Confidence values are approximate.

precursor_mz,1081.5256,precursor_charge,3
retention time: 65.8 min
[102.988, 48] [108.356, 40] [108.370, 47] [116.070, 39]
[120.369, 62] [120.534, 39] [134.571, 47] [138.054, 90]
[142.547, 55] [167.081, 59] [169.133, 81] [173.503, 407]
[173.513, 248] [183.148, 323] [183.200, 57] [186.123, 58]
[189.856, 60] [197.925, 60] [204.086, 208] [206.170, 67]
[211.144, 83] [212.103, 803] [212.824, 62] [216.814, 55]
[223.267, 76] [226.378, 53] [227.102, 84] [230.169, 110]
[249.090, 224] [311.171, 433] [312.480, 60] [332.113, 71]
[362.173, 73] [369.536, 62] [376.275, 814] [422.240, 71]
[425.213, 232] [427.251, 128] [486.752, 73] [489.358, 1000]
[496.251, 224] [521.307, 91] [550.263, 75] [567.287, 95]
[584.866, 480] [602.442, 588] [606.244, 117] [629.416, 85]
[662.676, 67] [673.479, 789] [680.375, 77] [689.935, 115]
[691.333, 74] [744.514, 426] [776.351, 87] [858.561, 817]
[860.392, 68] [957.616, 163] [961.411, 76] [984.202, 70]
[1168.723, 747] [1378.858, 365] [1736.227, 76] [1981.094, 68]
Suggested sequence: TM[Oxidation]LEDLGMDDEGDDDPVPLPNVNAAILK[TMT6plex], probability 0.90
Modified residues: oxidation on M2 and a TMT 6/10/11-plex tag on K28
Calculated monoisotopic mass: 3241.5573 Da
Bonds covered: 12 of 27
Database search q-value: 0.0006
Taxon: Homo sapiens
Residues the ladder does not order: T1-M2, E4-D5, L6-G7, M8-V17, P18-L19, P20-V22
Peak labels: 183.148 PL-CO internal, 211.144 PL internal, 212.103 PN internal, 230.169 tag ion, 249.090 b2, 311.171 PNV internal, 362.173 b3, 376.275 y1, 422.240 PLPN internal, 425.213 PNVN internal, 489.358 y2, 496.251 PNVNA internal, 521.307 PLPNV internal, 567.287 PNVNAA internal, 584.866 y9(2+), 602.442 y3, 606.244 b5, 673.479 y4, 689.935 y11(2+), 744.514 y5, 776.351 b7, 858.561 y6, 1168.723 y9, 1378.858 y11

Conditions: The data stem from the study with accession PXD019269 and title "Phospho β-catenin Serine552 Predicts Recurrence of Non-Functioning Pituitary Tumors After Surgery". The origin of the sample is Homo sapiens. Peptides were produced with trypsin as the protease. The spectra come from LTQ Orbitrap, and fragmentation was by HCD.